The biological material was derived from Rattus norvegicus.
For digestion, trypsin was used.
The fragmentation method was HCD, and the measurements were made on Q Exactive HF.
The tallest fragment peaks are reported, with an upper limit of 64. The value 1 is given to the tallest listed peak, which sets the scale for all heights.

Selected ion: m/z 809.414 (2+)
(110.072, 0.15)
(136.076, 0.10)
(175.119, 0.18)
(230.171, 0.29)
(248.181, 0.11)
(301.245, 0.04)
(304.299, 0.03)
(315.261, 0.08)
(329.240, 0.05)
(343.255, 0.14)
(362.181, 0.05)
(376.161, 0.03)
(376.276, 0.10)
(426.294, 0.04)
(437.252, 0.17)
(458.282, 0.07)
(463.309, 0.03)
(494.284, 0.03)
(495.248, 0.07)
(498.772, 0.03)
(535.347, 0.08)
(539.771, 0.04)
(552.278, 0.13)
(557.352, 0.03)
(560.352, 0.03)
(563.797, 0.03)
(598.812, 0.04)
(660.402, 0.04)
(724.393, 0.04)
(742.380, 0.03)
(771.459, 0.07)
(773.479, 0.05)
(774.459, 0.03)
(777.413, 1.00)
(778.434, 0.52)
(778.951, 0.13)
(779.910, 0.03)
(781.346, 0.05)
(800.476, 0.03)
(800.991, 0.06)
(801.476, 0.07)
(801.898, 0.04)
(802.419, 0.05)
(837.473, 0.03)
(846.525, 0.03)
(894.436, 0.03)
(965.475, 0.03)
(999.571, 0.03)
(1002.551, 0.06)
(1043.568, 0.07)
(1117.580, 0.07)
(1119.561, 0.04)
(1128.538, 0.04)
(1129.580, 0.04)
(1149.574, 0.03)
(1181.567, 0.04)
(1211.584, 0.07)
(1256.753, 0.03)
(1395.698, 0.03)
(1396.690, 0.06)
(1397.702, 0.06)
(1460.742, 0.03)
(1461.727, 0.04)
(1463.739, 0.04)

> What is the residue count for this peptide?
It has 12 residues.

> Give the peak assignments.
[(136.076, "immonium Y"), (175.119, "y1"), (230.171, "tag ion"), (315.261, "a1"), (343.255, "b1"), (426.294, "b2-CH4SO"), (437.252, "y3"), (552.278, "y4"), (724.393, "b4"), (773.479, "b5-CH4SO"), (777.413, "prec-CH4SO++"), (781.346, "y7"), (837.473, "b5"), (894.436, "y8"), (965.475, "y9"), (1002.551, "b8-CH4SO"), (1117.580, "b9-CH4SO"), (1128.538, "y10"), (1181.567, "b9")]

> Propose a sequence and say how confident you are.
(tmt)-LM(ox)YAIGGDDYVR (prob. 99%)

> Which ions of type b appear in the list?
b1, b4, b5 and b9.